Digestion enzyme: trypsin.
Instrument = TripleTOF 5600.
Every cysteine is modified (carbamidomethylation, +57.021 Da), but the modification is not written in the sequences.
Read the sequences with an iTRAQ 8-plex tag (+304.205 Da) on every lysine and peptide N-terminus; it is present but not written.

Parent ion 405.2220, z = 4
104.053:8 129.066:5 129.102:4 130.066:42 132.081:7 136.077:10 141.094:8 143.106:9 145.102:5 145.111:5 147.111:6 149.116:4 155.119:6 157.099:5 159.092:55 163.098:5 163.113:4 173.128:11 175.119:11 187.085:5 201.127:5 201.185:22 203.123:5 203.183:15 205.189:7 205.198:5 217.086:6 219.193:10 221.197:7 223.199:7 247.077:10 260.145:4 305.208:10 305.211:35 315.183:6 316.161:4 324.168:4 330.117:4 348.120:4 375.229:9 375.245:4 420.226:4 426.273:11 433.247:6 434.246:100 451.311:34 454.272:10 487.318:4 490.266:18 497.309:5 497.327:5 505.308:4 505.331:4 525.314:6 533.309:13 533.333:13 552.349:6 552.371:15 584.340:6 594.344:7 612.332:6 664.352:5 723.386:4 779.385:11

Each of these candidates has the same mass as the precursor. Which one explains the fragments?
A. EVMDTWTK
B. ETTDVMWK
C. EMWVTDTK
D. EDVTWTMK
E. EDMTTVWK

Option A. The b and y ion matches total 5 for A, 1 for B, 2 for C, 1 for D and 1 for E.

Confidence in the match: 0.98
Peak identities: 104.053 immonium M, 159.092 immonium W, 305.211 whole tag, 348.120 int MDT, 434.246 b1, 451.311 y1, 505.331 a2, 533.333 b2, 552.371 y2, 664.352 b3, 779.385 b4